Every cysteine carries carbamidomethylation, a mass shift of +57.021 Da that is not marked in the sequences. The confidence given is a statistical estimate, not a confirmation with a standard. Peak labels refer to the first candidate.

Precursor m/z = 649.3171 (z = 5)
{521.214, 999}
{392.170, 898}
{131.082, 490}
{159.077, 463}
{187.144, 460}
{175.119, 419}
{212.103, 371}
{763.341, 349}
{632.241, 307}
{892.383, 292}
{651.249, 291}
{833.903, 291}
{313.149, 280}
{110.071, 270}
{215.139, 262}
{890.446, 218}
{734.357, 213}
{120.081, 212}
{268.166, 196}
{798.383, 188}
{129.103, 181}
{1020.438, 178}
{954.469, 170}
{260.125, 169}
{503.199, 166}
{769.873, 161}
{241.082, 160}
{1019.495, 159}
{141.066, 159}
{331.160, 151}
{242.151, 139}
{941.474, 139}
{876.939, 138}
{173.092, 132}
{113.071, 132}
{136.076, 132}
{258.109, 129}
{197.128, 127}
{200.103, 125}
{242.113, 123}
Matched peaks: 175.119 y1 +R, 392.170 y3 +GC, 521.214 y4 +E, 763.341 y6 +LE, 892.383 y7 +E, 1020.438 y8 +Q, 159.077 b2 +AS, 331.160 b4 +AT, 503.199 y4-H2O, 632.241 y5-H2O, 141.066 b2-H2O, 212.103 b3-H2O, 313.149 b4-H2O, 131.082 a2, 173.092 int. AT, 187.144 int. TI-CO, 197.128 int. TI-H2O, 200.103 int. AQ, 215.139 int. TI, 242.113 int. SAT-H2O, 242.151 int. QI, 258.109 int. QE, 260.125 int. SAT, 110.071 imm. H
Peptide: ASATIAQIEHRLHQCHQQLQELEEGCR (highly likely)
PTMs: only the fixed ones; Formula: C133H216N46O45S2; Calculated mass: 3241.5469 Da; Matched intensity: 71%; Backbone bonds with an ion: 8 of 26; Neutral mass: 3241.549 Da; Stretches of unproven order: A1-S2, A3-T4, I5-L19, L22-E23, G25-C26

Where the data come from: Conditions of this sample: run type: standard. Fragmentation = HCD. Material: synthetic peptides.